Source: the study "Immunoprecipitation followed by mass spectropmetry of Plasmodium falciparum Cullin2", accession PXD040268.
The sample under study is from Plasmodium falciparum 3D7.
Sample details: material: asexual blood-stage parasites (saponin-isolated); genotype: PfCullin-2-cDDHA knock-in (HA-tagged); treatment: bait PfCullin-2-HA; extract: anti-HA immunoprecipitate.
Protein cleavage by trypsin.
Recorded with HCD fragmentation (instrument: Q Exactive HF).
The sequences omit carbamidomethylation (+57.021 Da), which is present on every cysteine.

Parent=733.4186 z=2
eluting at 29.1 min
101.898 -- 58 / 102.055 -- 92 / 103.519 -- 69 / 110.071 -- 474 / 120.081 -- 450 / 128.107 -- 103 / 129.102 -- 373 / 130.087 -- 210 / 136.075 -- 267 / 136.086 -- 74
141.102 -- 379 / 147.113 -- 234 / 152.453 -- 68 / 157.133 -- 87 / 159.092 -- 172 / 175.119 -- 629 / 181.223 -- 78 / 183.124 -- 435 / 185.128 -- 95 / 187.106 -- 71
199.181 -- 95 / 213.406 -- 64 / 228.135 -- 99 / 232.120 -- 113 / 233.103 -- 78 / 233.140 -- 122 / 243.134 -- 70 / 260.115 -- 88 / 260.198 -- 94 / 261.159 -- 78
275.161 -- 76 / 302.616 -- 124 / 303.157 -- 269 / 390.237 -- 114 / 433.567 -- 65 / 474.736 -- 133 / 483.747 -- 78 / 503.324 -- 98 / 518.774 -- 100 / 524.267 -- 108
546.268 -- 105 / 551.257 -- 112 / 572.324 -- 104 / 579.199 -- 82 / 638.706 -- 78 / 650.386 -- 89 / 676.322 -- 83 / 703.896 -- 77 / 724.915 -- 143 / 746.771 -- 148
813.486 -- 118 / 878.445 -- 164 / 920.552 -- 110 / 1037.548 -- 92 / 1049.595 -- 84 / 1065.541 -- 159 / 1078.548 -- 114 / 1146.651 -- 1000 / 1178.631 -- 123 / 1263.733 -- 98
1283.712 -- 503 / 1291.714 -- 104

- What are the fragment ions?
  175.119 -> y1, 920.552 -> y8, 1049.595 -> y9, 1146.651 -> y10, 1283.712 -> y11, 183.124 -> b1, 483.747 -> b8^2+, 1065.541 -> b9, 1178.631 -> b10, 1291.714 -> b11, 303.157 -> b2-17, 474.736 -> b8-18^2+, 524.267 -> b9-18^2+, 1037.548 -> a9, 187.106 -> internal VS, 102.055 -> E immonium, 110.071 -> H immonium, 136.075 -> Y immonium

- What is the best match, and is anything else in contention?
  [Delta:H(2)C(2)]-RHPEYAVSVLLR (85%)

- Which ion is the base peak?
  Peak at m/z 1146.651, assigned y10: the last 10 residues (PEYAVSVLLR), charge 1+.